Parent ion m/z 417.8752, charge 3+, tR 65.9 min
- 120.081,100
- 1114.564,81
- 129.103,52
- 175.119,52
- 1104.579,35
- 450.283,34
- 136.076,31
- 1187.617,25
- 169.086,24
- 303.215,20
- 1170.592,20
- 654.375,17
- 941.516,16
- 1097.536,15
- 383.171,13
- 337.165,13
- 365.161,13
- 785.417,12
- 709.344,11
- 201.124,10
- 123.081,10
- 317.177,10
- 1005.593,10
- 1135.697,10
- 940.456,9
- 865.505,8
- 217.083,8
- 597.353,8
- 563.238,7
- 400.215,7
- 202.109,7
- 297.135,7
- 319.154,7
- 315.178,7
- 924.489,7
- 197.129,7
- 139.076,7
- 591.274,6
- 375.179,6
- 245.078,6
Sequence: M[Oxidation]YRMGFFKR
Reliability: 98%
Formula: C57H86N16O12S2 | Monoisotopic mass: 1250.6053 Da | Explained intensity: 45% | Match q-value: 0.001 | Protein match: Integrin alpha-V (ITGAV, P06756) | Taxon: Homo sapiens | Precursor neutral mass: 1250.604 Da | Residues the ladder does not order: none
Annotated peaks:
immonium F: 120.081
y1: 175.119
y8: 1104.579
y3: 450.283
immonium Y: 136.076
y2: 303.215
y5: 654.375
y7: 941.516
y6: 785.417
y4: 597.353
y7-NH3: 924.489
b5-CH4SO: 591.274

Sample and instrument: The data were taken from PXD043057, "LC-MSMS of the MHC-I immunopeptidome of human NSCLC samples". Material from Homo sapiens was analysed. Experimental condition: material: lung tumor tissue; clinical group: non-small cell lung carcinoma; extract: MHC class I immunoprecipitation (W6/32), eluted peptides. Was there a digestion step? No, the peptides were measured without protease treatment. Note that the instrument was orbitrap.